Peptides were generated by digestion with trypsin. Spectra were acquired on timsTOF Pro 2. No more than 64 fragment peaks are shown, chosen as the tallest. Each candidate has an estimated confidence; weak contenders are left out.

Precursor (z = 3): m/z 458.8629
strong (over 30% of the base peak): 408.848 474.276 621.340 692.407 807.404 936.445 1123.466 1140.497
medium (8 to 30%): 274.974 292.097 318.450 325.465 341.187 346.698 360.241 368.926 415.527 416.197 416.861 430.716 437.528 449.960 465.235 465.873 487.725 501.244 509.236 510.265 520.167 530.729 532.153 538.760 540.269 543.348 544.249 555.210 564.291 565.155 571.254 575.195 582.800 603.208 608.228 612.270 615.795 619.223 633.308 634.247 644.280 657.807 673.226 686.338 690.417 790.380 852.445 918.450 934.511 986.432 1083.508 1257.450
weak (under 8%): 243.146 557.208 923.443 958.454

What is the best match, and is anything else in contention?
SM[Oxidation]GM[Oxidation]EDAFNKGR
Chance of being right: 0.99

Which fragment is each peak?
[(1140.50, "y(10)"), (936.45, "y(8)"), (474.28, "y(4)"), (621.34, "y(5)"), (807.40, "y(7)"), (1123.47, "y(10)-NH3"), (1083.51, "y(9)"), (790.38, "y(7)-NH3"), (918.45, "y(8)-H2O"), (346.70, "y(6) 2+"), (360.24, "y(3)"), (437.53, "precursor-CH4SO 3+"), (644.28, "y(11) 2+"), (292.10, "b(3)"), (243.15, "int. NK")]

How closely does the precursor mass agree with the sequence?
Theoretical m/z 458.8641; mass error -2.6 ppm.

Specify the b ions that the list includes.
b3.

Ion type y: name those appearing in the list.
y3, y4, y5, y6, y7, y8, y9, y10 and y11.